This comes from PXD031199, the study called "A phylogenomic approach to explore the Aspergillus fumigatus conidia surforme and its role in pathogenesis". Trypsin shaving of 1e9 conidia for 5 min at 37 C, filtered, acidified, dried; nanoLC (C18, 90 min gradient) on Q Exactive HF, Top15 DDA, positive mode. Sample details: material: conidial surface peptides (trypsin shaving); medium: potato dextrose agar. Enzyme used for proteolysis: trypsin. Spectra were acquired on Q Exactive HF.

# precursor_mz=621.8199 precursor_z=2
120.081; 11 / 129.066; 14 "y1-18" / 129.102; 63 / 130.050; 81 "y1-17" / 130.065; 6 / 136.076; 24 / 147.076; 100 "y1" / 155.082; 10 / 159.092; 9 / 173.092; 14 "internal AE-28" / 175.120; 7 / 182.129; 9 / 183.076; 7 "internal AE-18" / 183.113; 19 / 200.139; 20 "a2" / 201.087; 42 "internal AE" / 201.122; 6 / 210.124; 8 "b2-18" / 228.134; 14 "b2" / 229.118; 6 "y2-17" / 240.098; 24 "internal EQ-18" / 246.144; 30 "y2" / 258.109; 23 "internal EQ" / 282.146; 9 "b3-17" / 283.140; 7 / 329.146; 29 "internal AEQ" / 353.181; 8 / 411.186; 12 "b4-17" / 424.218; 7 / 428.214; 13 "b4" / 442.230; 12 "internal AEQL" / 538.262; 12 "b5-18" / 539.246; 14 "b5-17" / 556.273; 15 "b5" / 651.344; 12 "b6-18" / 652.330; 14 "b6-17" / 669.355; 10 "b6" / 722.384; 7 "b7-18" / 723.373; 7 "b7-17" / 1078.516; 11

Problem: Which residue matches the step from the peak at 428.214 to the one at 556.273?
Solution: The spacing comes out at 128.059. That corresponds to glutamine (Q), residue mass 128.059.

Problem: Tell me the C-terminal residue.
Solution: That is glutamine (Q).

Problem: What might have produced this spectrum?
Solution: QVAEQLAEQVQ
Assignment confidence: high, 99%